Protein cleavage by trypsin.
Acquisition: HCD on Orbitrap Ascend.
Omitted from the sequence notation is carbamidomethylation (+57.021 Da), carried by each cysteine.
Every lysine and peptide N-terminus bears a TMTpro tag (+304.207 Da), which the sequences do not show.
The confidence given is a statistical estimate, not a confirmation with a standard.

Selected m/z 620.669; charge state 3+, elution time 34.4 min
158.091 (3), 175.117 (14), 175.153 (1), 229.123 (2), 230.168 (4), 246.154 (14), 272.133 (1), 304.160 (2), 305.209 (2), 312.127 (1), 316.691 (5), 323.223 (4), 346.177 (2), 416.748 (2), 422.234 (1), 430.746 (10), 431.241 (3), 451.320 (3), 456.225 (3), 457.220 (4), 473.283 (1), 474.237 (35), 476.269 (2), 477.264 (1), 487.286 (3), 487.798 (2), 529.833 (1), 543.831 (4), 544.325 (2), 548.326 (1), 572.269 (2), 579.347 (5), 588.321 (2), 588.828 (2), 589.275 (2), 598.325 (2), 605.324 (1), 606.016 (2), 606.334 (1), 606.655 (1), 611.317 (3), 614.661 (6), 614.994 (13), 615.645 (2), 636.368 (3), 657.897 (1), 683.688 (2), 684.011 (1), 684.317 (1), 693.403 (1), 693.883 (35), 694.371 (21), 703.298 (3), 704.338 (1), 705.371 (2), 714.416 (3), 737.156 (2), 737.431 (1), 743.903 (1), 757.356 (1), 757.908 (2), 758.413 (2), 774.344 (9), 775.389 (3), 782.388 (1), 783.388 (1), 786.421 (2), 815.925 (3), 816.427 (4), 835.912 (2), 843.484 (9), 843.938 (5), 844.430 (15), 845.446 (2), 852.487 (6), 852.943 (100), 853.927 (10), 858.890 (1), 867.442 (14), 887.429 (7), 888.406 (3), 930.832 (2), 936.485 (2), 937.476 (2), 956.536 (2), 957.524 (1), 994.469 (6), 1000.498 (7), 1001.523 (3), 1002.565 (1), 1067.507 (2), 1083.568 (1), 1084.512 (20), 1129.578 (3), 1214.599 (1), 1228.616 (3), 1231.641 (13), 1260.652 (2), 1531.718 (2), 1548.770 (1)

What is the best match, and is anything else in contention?
NGRVEIIANDQGNR
Estimated probability: 99%

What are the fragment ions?
693.883 is b10++; 474.237 is y4+; 175.117 is y1+; 614.994 is prec-NH3+++; 430.746 is b5++; 774.344 is y7+; 1000.498 is y9+; 887.429 is y8+; 614.661 is prec-H2O+++; 316.691 is b3++; 579.347 is b8++; 543.831 is b7++; 1228.616 is y11+; 158.091 is y1-NH3+; 703.298 is y6+; 636.368 is b9++; 487.286 is b6++; 456.225 is y4-H2O+; 714.416 is b4-NH3+; 956.536 is b6-NH3+; 305.209 is whole tag; 786.421 is b12++; 758.413 is b11++ iso1; 757.908 is b11++; 346.177 is y3+; 476.269 is b2+; 272.133 is y2-NH3+; 422.234 is b5-NH3++

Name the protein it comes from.
Endoplasmic reticulum chaperone BiP (HSPA5, P11021, Homo sapiens), residues 47 to 60 (shared; other genes: 1).

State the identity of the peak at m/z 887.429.
mz=887.429; ion=y8+; description=the last 8 residues (IANDQGNR), charge 1+

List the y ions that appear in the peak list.
y1, y3, y4, y6, y7, y8, y9 and y11.